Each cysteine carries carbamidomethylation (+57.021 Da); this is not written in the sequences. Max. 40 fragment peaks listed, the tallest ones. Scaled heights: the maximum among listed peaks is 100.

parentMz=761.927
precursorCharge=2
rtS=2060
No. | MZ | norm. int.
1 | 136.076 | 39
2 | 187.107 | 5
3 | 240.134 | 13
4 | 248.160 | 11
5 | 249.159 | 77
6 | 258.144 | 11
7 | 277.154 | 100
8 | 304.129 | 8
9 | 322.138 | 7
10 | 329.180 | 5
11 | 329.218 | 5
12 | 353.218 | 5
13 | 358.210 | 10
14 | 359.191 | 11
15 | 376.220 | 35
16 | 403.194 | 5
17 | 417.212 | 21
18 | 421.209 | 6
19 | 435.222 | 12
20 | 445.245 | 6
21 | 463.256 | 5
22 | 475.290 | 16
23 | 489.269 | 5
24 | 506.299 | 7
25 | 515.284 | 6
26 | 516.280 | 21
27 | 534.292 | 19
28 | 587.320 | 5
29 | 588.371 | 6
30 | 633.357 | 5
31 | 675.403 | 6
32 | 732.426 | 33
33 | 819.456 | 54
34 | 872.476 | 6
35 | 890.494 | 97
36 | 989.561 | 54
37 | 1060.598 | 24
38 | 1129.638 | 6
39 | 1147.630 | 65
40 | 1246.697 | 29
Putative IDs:
- YLVSAVASGSLVQTK [very high]
Formula: C68H115N17O22; Calculated mass: 1521.8403 Da; Intensity explained: 89%; Protein match: H15 domain-containing protein (NEZAVI_LOCUS2973, A0A9P0E8K8); Protein positions: 86-100; Measured neutral mass: 1521.839 Da
Matched peaks:
y2+: 248.160
y4+: 475.290
y5+: 588.371
y6+: 675.403
y7+: 732.426
y8+: 819.456
y9+: 890.494
y10+: 989.561
y11+: 1060.598
y13+: 1246.697
b2+: 277.154
b3+: 376.220
b4+: 463.256
b5+: 534.292
b6+: 633.357
b12+: 1147.630
y3-NH3+: 359.191
y9-H2O+: 872.476
b3-H2O+: 358.210
b4-H2O+: 445.245
b5-H2O+: 516.280
a2+: 249.159
a5+: 506.299
int. VS: 187.107
int. VSA-H2O: 240.134
int. VSA: 258.144
int. VQT: 329.180
imm(Y): 136.076

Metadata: Taxon: Nezara viridula. Cleaved with trypsin. Acquired on Q Exactive Plus.